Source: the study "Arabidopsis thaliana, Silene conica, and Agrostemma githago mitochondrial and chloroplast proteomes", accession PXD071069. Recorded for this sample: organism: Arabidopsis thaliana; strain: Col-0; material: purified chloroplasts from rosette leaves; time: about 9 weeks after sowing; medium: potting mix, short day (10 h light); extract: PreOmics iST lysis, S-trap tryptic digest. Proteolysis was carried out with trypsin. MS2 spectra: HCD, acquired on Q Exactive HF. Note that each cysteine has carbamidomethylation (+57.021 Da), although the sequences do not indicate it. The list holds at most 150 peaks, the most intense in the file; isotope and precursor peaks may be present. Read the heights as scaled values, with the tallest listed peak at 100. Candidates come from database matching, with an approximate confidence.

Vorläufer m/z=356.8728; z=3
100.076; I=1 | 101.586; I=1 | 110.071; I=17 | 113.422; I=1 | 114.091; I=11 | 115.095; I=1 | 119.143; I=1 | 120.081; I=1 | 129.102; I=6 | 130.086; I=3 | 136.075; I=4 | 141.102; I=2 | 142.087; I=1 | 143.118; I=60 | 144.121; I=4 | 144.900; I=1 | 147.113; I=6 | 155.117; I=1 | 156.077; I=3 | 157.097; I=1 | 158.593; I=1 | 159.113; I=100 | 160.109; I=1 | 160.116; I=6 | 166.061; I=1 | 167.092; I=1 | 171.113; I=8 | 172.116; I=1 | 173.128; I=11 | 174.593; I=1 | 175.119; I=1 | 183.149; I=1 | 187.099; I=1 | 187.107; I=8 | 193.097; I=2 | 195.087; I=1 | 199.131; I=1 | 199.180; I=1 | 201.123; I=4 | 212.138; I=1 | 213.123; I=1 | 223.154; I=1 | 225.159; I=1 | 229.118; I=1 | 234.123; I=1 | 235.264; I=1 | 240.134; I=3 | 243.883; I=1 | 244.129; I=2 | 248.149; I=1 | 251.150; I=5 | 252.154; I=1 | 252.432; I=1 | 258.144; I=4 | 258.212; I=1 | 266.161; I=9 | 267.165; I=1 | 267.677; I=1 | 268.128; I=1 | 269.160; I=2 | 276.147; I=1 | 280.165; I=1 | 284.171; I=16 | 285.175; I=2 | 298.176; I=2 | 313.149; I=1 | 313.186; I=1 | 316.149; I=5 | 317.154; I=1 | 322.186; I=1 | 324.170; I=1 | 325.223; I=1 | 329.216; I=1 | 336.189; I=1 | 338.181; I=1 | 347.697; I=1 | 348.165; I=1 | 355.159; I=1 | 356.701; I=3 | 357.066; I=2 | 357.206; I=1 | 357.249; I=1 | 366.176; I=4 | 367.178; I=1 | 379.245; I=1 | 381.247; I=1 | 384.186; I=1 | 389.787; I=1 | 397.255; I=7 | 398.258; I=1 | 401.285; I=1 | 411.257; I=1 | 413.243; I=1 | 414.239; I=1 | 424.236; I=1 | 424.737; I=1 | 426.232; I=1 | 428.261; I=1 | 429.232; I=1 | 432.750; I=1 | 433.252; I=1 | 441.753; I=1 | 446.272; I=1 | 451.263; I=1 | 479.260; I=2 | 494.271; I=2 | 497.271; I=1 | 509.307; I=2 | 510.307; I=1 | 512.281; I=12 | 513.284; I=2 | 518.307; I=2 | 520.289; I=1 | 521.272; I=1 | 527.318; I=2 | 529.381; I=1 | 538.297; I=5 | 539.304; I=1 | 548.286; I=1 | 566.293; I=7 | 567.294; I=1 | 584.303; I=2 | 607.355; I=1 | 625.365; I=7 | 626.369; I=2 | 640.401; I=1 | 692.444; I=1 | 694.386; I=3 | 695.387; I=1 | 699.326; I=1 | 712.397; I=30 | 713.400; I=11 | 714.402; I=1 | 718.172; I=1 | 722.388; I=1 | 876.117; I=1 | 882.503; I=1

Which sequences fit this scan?
SVGLSLDLHK
Confidence: 0.99
Also possible: none

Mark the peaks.
147.113 y1 | 284.171 y2 | 397.255 y3 | 199.131 y3^2+ | 512.281 y4 | 625.365 y5 | 313.186 y5^2+ | 712.397 y6 | 413.243 y7^2+ | 882.503 y8 | 441.753 y8^2+ | 187.107 b2 | 244.129 b3 | 129.102 y1-18 | 130.086 y1-17 | 266.161 y2-18 | 379.245 y3-18 | 494.271 y4-18 | 607.355 y5-18 | 694.386 y6-18 | 347.697 y6-18^2+ | 432.750 y8-18^2+ | 426.232 b5-18 | 159.113 a2 | 143.118 GL-28 internal | 157.097 VG internal | 171.113 GL internal | 173.128 LS-28 internal | 201.123 LS internal | 223.154 LH-28 internal | 229.118 LD internal | 240.134 GLS-18 internal | 251.150 LH internal | 258.144 GLS internal | 316.149 SLD internal | 366.176 DLH internal | 429.232 LSLD internal | 479.260 LDLH internal | 110.071 immonium H | 144.121 GL-28 internal iso1 | 160.116 a2 iso1 | 172.116 GL internal iso1 | 252.154 LH internal iso1 | 267.165 y2-18 iso1 | 285.175 y2 iso1 | 317.154 SLD internal iso1 | 367.178 DLH internal iso1 | 398.258 y3 iso1 | 513.284 y4 iso1 | 626.369 y5 iso1 | 695.387 y6-18 iso1 | 713.400 y6 iso1 | 714.402 y6 iso2

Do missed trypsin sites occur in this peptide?
Count: 0.

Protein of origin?
Homoserine kinase (HSK, Q8L7R2, Arabidopsis thaliana), residues 132 to 141 (shared; other genes: 4).

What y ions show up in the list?
y1, y2, y3, y4, y5, y6, y7 and y8.